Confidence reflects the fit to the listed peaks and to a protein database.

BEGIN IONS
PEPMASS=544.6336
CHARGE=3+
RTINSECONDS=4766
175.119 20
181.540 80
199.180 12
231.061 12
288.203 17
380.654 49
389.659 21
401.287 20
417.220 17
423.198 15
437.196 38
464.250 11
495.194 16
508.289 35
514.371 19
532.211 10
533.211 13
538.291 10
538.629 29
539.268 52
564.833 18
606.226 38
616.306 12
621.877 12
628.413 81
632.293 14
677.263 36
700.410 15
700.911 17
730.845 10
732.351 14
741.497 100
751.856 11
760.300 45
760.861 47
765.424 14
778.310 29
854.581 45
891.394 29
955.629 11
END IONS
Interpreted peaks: y1 +R (175.119) | y2 +L (288.203) | y3 +L (401.287) | y4 +L (514.371) | y5 +N (628.413) | y6 +L (741.497) | y7 +L (854.581) | y8 +T (955.629) | b6 (606.226) | b7 +A (677.263) | b8 +T (778.310) | b8++ (389.659) | b9 +L (891.394) | b12++ +LNL (616.306) | b8-H2O (760.300) | b8-H2O++ (380.654) | b9-H2O++ (437.196) | prec-H2O+++ (538.629)
Possible peptides:
  HDAD[Dehydrated]GQATLLNLLLR 45%
  HD[Dehydrated]ADGQATLLNLLLR 45%
  something unlisted 10%
Protein: 26S proteasome non-ATPase regulatory subunit 3 (PSMD3, O43242)
Precursor neutral mass: 1630.879 Da

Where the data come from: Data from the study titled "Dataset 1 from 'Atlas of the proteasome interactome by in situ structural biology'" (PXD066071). The sample under study is from Homo sapiens. The sample: treatment: in situ SDA crosslinking with UV; fraction: SEC fraction 9. Enzyme used for proteolysis: trypsin. The data come from Orbitrap Eclipse.